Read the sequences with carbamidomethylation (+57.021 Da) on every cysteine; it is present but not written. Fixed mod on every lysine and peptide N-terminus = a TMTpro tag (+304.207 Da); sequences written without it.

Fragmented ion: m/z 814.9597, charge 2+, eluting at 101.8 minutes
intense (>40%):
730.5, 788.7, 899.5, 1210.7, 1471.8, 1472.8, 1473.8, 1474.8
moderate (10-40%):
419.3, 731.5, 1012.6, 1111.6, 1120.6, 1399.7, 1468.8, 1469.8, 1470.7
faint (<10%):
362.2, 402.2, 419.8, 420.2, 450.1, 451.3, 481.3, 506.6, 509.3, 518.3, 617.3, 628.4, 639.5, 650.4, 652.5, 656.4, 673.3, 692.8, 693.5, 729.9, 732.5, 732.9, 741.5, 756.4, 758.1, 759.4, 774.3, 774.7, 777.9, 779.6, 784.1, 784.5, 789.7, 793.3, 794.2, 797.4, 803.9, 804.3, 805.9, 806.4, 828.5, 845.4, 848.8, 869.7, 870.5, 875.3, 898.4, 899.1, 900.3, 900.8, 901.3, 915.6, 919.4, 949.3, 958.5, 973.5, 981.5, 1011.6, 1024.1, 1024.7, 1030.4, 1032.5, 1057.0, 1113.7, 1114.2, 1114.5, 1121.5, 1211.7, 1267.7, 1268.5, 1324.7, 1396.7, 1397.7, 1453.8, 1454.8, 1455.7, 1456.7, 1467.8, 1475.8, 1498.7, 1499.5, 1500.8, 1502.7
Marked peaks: {"y3 +PFR": 419.3, "y4 +V": 518.3, "y6 +LV": 730.5, "y8 +QD": 973.5, "y9 +F": 1120.6, "y10 +F": 1267.7, "b1 +G": 362.2, "b2 +F": 509.3, "b3 +F": 656.4, "b4 +Q": 784.5, "b5 +D": 899.5, "b6 +L": 1012.6, "b7 +V": 1111.6, "b8 +V": 1210.7, "b10 +PF": 1454.8, "y3-NH3": 402.2, "a2": 481.3, "a3": 628.4, "a4": 756.4, "y6 13C": 731.5, "b5 13C": 900.3, "y9 13C": 1121.5, "b8 13C": 1211.7, "y10 13C": 1268.5, "b10 13C": 1455.7}
Assignment: GFFQDLVVPFR
Match probability: 0.99
Chemical formula: C73[13C]7H118N16[15N]2O18; Explained intensity: 40%; Protein: 3-ketoacyl-CoA thiolase, Acetyl-CoA acetyltransferase (KY5_4612, A0A291QCX1); Location: 215-225; Taxon: Streptomyces formicae; Precursor neutral mass: 1627.905 Da

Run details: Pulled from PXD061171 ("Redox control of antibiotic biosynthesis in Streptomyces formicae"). The sample under study is from Streptomyces formicae. Recorded for this sample: material: whole-cell biomass; medium: SFM agar; time: 5 days growth. Proteins were cut into peptides with trypsin. The mass spectrometer used was Orbitrap Eclipse, with CID as the fragmentation method. Low-resolution MS/MS; allow 0.5 m/z on fragment masses.